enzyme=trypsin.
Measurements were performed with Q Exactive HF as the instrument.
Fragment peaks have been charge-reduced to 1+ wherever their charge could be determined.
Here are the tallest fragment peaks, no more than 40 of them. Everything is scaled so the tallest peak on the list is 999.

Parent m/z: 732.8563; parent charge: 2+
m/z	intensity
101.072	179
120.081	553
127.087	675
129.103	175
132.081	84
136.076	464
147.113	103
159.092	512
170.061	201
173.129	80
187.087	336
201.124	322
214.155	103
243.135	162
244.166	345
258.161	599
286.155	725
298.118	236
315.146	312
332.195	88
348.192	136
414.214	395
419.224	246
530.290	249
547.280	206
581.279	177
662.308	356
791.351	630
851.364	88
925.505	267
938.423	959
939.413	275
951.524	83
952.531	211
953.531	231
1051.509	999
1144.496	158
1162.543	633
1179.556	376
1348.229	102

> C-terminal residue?
K (lysine).

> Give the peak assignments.
147.11 is y1 +K; 332.20 is y3 +GQ; 419.22 is y4 +S; 547.28 is y5 +Q; 662.31 is y6 +D; 791.35 is y7 +E; 938.42 is y8 +F; 1051.51 is y9 +L; 1179.56 is y10 +Q; 286.16 is b2 +VW; 414.21 is b3 +Q; 129.10 is y1-H2O; 1162.54 is y10-NH3; 581.28 is y10-H2O(2+); 258.16 is a2; 315.15 is int WQ; 101.07 is imm. Q; 120.08 is imm. F; 159.09 is imm. W

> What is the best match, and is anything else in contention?
1. VWQLFEDQSGQK - near certain, 99%

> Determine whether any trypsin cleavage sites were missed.
No.

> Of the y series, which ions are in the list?
y1, y3, y4, y5, y6, y7, y8, y9 and y10.

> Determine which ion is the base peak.
m/z 1051.509 is labelled y9, which refers to the last 9 residues (LFEDQSGQK), charge 1+.